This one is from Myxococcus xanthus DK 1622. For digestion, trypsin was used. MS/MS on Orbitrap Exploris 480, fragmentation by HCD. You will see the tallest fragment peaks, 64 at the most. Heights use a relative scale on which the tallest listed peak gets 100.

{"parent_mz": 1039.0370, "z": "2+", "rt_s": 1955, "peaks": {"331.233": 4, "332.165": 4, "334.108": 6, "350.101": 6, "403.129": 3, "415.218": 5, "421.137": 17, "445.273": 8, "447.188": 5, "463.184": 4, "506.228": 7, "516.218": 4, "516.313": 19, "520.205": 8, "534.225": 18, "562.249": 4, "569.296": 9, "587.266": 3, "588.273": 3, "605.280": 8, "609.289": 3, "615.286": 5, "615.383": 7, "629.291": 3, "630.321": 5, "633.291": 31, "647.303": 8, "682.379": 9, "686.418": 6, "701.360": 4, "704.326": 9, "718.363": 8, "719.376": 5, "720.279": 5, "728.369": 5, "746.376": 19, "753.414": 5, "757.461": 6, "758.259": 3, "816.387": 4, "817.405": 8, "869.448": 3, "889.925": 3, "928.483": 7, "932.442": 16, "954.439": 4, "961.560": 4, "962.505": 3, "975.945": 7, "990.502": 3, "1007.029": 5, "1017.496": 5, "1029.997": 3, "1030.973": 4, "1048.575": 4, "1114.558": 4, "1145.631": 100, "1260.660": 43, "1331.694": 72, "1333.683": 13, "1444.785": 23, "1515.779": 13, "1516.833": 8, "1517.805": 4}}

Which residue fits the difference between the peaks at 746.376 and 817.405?
Difference 71.029, in line with alanine (A) (residue mass 71.037).

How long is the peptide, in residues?
Residues: 21.

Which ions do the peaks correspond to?
y3 +IAK 331.233, y4 +N 445.273, y5 +A 516.313, y6 +V 615.383, y7 +A 686.418, y8 +A 757.461, y11 +SGF 1048.575, y12 +P 1145.631, y13 +D 1260.660, y14 +A 1331.694, y15 +I 1444.785, b4 415.218, b5 +M[Oxidation] 562.249, b6 +A 633.291, b7 +I 746.376, b8 +A 817.405, b9 +D 932.442, b6-CH4SO 569.296, b6-H2O 615.286, b7-CH4SO 682.379, b7-H2O 728.369, b8-CH4SO 753.414, parent-CH4SO 2+ 1007.029, M[Oxidation]AI internal 332.165, DM[Oxidation]A internal 334.108, SDM[Oxidation] internal 350.101, SDM[Oxidation]A internal 421.137, DM[Oxidation]AI internal 447.188, LSDM[Oxidation] internal 463.184

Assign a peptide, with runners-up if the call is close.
{"VLSDM[Oxidation]AIADPSGFAAVANIAK": "99%"}

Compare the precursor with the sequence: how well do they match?
The calculated value is m/z 1039.0353, and the resulting error is +1.6 ppm.

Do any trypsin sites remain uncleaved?
The peptide contains none.

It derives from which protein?
Large ribosomal subunit protein bL20 (rplT, Q1D6E1), residues 93 to 113.